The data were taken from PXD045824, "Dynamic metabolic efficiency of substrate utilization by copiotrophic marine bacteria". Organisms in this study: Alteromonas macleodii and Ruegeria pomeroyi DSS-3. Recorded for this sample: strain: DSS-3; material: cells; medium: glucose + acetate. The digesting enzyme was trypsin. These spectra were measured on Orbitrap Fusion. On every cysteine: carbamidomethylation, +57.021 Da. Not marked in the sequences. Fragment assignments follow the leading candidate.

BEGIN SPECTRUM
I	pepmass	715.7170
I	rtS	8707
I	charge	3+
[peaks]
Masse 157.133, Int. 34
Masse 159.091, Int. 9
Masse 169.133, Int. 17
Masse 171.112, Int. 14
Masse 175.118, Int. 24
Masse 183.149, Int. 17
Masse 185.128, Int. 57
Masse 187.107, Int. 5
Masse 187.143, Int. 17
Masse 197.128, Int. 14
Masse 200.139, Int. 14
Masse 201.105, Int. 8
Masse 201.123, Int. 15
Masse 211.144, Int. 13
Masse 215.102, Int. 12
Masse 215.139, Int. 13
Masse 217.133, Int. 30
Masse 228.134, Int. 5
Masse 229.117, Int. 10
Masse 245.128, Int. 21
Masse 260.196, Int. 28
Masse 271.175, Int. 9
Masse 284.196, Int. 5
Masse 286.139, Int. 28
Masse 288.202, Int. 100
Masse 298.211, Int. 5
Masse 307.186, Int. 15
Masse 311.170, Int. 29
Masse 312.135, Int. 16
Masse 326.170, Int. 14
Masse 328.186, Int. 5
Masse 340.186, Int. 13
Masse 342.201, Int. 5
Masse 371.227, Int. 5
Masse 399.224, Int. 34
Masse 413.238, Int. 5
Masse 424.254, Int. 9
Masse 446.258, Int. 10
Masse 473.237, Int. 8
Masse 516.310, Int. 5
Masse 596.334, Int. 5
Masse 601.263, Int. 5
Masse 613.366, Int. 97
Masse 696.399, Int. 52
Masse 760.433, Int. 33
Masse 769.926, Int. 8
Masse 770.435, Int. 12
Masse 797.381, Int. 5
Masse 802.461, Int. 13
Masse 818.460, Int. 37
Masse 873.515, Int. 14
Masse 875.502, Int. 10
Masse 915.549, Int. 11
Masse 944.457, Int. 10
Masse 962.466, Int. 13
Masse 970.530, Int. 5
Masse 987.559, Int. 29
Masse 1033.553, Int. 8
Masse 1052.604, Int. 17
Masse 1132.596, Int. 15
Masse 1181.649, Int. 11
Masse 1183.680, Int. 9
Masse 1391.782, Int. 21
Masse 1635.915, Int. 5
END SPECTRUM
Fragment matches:
175.118: y1 +R
288.202: y2 +L
516.310: y4 +LD
613.366: y5 +P
307.186: y5 2+
760.433: y6 +F
873.515: y7 +L
987.559: y8 +N
1183.680: y10 +PV
601.263: b6
962.466: b9 +ITF
271.175: y2-NH3
596.334: y5-NH3
970.530: y8-NH3
797.381: b8-H2O
944.457: b9-H2O
311.170: internal PVN
326.170: internal PLD
342.201: internal LDL
424.254: internal PVNL
473.237: internal FPLD
Putative IDs:
1. VGDPMTITFPVNLFPLDLR (prob. 99%)
Modifications: none
Calculated monoisotopic mass: 2144.1340 Da
Explained intensity: 39%
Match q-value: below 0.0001
Organism: Ruegeria pomeroyi
Probably mixed in: LAVDIPFPIEHLGSLVADLK (3+, m/z 716.41): b2 185.128, y2 260.196, b3 284.196, b4 399.224, y4 446.258, y8 802.461, y9 915.549, y10 1052.604, y11 1181.649, y13 1391.782, y15 1635.915